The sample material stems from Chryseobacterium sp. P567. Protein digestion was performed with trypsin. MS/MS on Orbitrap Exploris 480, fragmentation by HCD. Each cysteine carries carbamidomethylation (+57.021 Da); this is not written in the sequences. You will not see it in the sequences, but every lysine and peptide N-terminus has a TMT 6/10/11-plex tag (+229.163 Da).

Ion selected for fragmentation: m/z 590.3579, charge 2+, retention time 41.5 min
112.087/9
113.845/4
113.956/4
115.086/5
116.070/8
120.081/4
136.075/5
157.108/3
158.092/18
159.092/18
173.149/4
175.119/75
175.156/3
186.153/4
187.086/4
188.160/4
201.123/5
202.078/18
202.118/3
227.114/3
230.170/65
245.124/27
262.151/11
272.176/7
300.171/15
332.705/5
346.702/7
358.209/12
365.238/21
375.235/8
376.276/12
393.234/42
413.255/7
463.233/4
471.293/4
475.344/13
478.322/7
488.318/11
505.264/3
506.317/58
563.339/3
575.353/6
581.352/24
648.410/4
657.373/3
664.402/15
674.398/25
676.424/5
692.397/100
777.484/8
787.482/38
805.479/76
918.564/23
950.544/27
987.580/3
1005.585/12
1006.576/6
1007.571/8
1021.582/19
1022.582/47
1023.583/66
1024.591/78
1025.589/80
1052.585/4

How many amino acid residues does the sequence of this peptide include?
Residue count: 7.

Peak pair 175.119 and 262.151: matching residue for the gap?
The spacing of 87.032 matches serine (S), whose residue mass is 87.032.

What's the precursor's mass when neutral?
Using (m/z − 1.00728) × 2, the mass is 1178.701 Da.

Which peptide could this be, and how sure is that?
YLWILSR
ID confidence: 0.99

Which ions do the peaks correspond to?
[(112.09, "immonium R-NH3"), (136.08, "immonium Y"), (157.11, "y1-H2O"), (158.09, "y1-NH3"), (159.09, "immonium W"), (175.12, "y1"), (201.12, "LS internal"), (230.17, "tag ion"), (245.12, "y2-NH3"), (262.15, "y2"), (272.18, "LW-CO internal"), (300.17, "LW internal"), (358.21, "y3-NH3"), (365.24, "a1"), (375.24, "y3"), (393.23, "b1"), (413.26, "LWI internal"), (471.29, "y4-NH3"), (478.32, "a2"), (488.32, "y4"), (506.32, "b2"), (581.35, "prec-H2O^2"), (657.37, "y5-NH3"), (664.40, "a3"), (674.40, "y5"), (692.40, "b3"), (777.48, "a4"), (787.48, "y6"), (805.48, "b4"), (918.56, "b5"), (987.58, "b6-H2O")]